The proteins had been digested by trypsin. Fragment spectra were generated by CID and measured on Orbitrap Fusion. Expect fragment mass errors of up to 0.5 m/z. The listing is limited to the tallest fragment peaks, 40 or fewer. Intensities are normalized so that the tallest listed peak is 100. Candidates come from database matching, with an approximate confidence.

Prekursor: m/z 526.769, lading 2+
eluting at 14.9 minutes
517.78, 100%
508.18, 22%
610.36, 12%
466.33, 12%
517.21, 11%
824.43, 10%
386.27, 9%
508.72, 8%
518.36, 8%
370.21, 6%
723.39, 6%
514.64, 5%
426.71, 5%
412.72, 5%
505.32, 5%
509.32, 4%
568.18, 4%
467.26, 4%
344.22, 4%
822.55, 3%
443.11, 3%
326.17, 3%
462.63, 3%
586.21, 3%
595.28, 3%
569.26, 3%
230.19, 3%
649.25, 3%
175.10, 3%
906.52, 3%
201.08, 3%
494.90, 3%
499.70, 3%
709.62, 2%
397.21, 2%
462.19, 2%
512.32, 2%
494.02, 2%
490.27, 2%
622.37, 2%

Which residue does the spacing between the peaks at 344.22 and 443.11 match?
Between the peaks lies a gap of 98.89, matching valine (V), for which the residue mass is 99.07.

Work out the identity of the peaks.
precursor-18^2+ = 517.78 | y6 = 610.36 | y8 = 824.43 | y4 = 386.27 | y8^2+ = 412.72 | y5-18 = 505.32 | b3 = 344.22 | b4 = 443.11 | b3-18 = 326.17 | b6-18 = 649.25 | b5-18 = 512.32

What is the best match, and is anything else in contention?
EVDVSHPAAK, 0.99

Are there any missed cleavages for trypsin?
None.

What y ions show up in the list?
y4, y6 and y8.

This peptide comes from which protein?
T-complex protein 1 subunit gamma (AB1Y20_007381, A0AB34IXD6), residues 71 to 80.